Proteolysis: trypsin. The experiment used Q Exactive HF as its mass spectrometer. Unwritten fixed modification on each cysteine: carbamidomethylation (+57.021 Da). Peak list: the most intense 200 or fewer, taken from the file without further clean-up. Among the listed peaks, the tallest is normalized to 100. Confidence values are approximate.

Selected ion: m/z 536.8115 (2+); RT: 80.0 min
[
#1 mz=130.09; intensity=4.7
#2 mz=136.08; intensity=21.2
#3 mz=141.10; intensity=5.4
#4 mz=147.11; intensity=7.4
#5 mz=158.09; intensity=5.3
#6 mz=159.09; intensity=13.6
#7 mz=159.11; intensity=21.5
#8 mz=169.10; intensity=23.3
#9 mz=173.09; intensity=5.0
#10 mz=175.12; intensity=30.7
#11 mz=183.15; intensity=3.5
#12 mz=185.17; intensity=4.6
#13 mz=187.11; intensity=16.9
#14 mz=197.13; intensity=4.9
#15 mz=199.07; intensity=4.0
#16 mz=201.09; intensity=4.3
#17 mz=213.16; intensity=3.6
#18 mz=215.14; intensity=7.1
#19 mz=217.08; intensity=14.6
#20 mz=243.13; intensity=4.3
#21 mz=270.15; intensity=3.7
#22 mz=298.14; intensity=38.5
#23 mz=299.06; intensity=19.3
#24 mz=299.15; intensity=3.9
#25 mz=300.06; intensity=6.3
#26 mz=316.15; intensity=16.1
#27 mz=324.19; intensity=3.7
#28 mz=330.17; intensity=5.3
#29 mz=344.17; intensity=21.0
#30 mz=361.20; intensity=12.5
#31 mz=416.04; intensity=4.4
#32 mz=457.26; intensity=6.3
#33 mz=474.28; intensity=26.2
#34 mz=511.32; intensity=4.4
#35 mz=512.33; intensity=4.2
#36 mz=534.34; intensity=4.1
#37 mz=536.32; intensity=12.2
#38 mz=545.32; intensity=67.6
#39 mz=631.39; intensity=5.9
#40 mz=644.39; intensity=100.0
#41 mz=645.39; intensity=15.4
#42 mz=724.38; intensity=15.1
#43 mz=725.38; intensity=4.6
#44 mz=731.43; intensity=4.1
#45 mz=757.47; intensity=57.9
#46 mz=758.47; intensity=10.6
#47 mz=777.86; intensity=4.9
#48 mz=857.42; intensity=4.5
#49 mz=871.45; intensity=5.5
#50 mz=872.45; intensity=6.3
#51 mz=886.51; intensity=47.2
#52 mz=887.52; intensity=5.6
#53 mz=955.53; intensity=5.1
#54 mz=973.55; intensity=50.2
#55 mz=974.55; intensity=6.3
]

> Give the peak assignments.
644.39	y5
545.32	y4
757.47	y6
973.55	y8
886.51	y7
298.14	b3-18
175.12	y1
474.28	y3
169.10	b2-18
159.11	a2
344.17	y2-17
187.11	b2
316.15	b3
645.39	y5 iso1
217.08	internal SE
159.09	imm W
361.20	y2
758.47	y6 iso1
215.14	internal EI-28
974.55	y8 iso1
457.26	y3-17
887.52	y7 iso1
330.17	internal SEI
158.09	y1-17
955.53	y8-18
185.17	internal IV-28
243.13	internal EI
199.07	internal SE-18
213.16	internal IV

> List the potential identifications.
1) VSEIVAIWR | 0.99

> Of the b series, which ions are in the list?
b2 and b3.

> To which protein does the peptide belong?
Coatomer subunit beta'-2 (KK1_031490, A0A151RWI9), residues 760 to 768 (shared; other genes: 1).